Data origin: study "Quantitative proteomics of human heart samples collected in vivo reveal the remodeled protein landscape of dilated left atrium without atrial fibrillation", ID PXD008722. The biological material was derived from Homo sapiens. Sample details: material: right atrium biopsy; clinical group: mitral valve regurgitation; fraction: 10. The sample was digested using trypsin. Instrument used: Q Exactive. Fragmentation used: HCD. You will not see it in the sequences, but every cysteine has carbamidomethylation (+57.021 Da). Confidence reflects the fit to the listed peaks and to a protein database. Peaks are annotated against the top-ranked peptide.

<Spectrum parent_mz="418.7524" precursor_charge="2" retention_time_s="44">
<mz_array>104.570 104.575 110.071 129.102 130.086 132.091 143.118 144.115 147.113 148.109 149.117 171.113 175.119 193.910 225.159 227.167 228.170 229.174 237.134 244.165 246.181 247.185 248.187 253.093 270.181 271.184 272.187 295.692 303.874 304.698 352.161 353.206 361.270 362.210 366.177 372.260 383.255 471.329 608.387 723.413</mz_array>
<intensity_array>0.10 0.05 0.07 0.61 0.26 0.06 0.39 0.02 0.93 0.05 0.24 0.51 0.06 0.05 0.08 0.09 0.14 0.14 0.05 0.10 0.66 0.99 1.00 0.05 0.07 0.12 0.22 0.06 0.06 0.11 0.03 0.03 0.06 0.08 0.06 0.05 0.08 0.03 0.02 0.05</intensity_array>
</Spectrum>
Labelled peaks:
147.113 → y1
244.165 → y2
372.260 → y3
471.329 → y4
608.387 → y5
304.698 → y5²⁺
723.413 → y6
362.210 → y6²⁺
366.177 → b3
129.102 → y1-H2O
130.086 → y1-NH3
353.206 → y6-H2O²⁺
352.161 → internal-DHV
110.071 → imm. H
Peptide matches: {"IDHVKPK": "high"}
Elemental formula: C38H65N11O10 | Monoisotopic mass: 835.4916 Da | Mass error: -1.6 ppm | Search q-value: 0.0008 | Measured neutral mass: 835.490 Da